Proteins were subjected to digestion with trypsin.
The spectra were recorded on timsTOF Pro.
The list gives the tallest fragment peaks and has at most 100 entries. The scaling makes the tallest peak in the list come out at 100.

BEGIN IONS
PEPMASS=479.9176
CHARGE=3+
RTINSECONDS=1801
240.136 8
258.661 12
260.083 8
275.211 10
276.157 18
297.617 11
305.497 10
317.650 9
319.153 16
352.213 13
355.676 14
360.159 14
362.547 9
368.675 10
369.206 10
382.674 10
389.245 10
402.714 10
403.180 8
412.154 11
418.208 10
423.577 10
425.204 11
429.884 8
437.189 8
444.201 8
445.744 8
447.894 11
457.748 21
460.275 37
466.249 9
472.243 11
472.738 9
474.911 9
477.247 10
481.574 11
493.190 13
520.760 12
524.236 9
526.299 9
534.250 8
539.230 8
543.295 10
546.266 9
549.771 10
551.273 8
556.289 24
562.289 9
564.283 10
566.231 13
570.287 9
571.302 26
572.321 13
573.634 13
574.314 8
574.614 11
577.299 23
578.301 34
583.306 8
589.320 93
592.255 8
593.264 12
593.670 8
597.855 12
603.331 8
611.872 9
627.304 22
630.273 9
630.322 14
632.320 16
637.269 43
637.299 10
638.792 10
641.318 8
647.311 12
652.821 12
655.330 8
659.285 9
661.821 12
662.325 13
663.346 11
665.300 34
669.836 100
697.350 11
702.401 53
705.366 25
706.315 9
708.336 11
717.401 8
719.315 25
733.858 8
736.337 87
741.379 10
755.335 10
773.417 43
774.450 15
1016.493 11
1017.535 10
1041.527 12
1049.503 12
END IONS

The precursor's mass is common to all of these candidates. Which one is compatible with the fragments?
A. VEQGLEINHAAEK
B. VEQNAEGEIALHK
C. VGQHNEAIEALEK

Result: C, VGQHNEAIEALEK. For the b and y ions, the match counts are 2 for A, 1 for B and 12 for C.

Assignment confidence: 99%
Peak labels:
276.157 y2 +EK
389.245 y3 +L
460.275 y4 +A
589.320 y5 +E
702.401 y6 +I
577.299 y10^2+
641.318 y11^2+ +Q
669.836 y12^2+ +G
665.300 b6
736.337 b7 +A
368.675 b7^2+
1049.503 b10 +IEA
571.302 y5-H2O
632.320 y11-H2O^2+
719.315 b7-NH3
360.159 b7-NH3^2+
437.189 GQHN internal